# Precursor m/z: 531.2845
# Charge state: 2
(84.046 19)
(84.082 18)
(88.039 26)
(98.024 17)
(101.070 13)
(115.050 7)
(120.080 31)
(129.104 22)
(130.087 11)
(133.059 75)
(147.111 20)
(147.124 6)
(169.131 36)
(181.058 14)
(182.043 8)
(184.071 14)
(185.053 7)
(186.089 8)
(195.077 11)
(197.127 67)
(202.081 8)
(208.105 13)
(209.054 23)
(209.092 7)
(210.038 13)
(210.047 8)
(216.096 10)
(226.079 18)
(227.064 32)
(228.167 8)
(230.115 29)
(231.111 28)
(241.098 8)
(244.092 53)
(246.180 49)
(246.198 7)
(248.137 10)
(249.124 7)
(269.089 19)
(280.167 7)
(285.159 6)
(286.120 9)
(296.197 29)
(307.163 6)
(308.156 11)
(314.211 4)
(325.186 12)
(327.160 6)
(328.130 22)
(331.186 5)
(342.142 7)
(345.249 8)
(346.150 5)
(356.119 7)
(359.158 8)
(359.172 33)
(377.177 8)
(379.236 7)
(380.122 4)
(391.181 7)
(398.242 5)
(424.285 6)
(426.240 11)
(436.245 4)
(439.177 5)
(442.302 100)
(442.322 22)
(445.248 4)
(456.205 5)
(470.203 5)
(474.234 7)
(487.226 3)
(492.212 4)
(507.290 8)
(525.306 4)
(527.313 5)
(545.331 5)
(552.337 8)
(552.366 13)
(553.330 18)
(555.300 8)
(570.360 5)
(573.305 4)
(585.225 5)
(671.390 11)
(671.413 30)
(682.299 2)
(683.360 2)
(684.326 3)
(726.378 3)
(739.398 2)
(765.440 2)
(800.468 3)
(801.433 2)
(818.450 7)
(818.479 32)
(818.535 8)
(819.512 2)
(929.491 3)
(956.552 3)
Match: DQFTQPVVK
How sure: 99%
Modified residues: none
Precursor mass error: -0.8 ppm
Share of listed intensity explained: 41%
Backbone bonds with an ion: 7 of 8
Neutral mass: 1060.554 Da
Peak assignments: 84.08: immonium K-NH3; 88.04: a1+; 101.07: immonium Q; 120.08: immonium F; 129.10: y1-H2O+; 130.09: y1-NH3+; 147.11: y1+; 216.10: a2+; 226.08: b2-H2O+; 227.06: b2-NH3+; 244.09: b2+; 246.18: y2+; 296.20: int. PVV; 325.19: int. QPV; 345.25: y3+; 442.30: y4+; 474.23: int. FTQP; 492.21: b4+; 553.33: y5-NH3+; 570.36: y5+; 671.41: y6+; 800.47: y7-H2O+; 818.48: y7+; 929.49: y8-NH3+

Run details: Material from Klebsiella pneumoniae was analysed. The sample: extract: phosphopeptide enrichment. The enzyme used for digestion was trypsin. Measured on TripleTOF 5600.